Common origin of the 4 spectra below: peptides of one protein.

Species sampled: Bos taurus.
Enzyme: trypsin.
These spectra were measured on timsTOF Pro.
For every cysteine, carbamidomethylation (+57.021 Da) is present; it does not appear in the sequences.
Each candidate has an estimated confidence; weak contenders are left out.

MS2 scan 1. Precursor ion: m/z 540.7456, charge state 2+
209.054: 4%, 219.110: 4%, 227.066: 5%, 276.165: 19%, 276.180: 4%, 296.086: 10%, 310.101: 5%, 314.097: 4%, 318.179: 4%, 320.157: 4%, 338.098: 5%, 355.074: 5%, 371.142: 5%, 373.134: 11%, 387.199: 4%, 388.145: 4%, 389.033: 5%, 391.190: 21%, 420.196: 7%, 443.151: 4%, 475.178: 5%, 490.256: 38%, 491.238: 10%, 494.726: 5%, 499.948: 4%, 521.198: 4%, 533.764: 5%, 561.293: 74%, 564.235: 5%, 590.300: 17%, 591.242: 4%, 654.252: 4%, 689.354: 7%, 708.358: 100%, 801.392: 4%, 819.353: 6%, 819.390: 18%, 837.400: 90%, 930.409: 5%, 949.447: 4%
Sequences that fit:
* DQEFAVDTR, probability 99%
Marked peaks: 708.36 y6, 837.40 y7, 561.29 y5, 490.26 y4, 391.19 y3, 276.17 y2, 819.39 y7-H2O, 373.13 b3, 227.07 b2-NH3, 591.24 b5, 318.18 internal FAV, 219.11 internal FA

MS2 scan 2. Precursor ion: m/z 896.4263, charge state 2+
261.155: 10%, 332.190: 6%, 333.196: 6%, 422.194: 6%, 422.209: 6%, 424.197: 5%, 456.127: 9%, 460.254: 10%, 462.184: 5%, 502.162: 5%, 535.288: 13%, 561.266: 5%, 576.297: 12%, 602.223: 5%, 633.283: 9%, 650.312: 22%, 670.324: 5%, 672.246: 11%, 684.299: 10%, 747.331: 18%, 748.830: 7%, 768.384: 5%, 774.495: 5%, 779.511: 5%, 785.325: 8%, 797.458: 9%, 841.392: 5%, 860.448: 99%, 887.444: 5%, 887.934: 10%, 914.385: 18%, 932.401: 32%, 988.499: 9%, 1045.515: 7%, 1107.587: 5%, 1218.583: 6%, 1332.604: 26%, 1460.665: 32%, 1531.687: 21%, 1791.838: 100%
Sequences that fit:
* IFAQDGDGQPIDIQM[Oxidation]K, probability 99%
Marked peaks: 1791.84 parent, 860.45 y7, 1460.67 y13, 932.40 b9, 1332.60 y12, 650.31 y5, 1531.69 y14, 914.39 b9-H2O, 747.33 b7, 535.29 y4, 460.25 b4, 261.16 b2, 887.93 parent-NH3(2+), 633.28 y5-NH3, 988.50 y8, 1045.52 y9, 332.19 b3, 422.21 y3, 887.44 parent-H2O(2+)

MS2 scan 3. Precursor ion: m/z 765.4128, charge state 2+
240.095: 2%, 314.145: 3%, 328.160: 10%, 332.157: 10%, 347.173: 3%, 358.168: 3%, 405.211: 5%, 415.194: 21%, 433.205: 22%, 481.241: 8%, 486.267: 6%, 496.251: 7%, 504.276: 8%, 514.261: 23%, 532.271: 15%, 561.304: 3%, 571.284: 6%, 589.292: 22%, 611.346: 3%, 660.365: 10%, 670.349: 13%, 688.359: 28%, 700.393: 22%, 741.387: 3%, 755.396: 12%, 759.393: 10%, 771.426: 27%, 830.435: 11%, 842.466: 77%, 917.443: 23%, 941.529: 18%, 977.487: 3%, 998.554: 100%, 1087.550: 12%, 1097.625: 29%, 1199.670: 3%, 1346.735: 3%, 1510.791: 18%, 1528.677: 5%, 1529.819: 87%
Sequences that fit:
* SPFTVGVAAPLDLSR, probability 99%
Marked peaks: 998.55 y10, 1529.82 parent, 842.47 y8, 1097.63 y11, 688.36 b7, 771.43 y7, 514.26 b5-H2O, 433.21 b4, 589.29 b6, 700.39 y6, 415.19 b4-H2O, 941.53 y9, 532.27 b5, 670.35 b7-H2O, 830.44 b9, 759.39 b8, 660.37 a7, 332.16 b3, 504.28 a5, 571.28 b6-H2O, 405.21 a4, 314.15 b3-H2O, 741.39 b8-H2O
Probably co-isolated: QGAAIGIPYFTAYR, 2+, precursor 764.40. Ions: 328.16 b4, 611.35 b7, 917.44 y7, 1087.55 y9

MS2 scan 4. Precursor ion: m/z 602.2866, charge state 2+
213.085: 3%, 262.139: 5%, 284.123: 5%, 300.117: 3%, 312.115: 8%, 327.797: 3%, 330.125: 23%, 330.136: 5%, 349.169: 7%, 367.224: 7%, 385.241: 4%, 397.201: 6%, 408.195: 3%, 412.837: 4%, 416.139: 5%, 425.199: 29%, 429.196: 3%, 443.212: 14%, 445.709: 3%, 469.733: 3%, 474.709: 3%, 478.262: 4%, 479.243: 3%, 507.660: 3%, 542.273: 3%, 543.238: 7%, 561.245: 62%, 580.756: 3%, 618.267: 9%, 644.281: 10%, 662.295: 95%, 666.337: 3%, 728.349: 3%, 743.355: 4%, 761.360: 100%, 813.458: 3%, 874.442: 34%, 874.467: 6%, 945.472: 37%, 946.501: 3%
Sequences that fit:
* EEALVTPDSDK, probability 99%
Marked peaks: 761.36 y7, 662.30 y6, 561.25 y5, 945.47 y9, 874.44 y8, 425.20 b4-H2O, 330.13 b3, 443.21 b4, 644.28 y6-H2O, 312.12 b3-H2O, 349.17 y3, 543.24 y5-H2O, 262.14 y2, 743.36 y7-H2O, 385.24 internal ALVT, 213.09 internal PD, 300.12 internal PDS, 542.27 b5

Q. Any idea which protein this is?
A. Filamin B (FLNB, E1BKX7).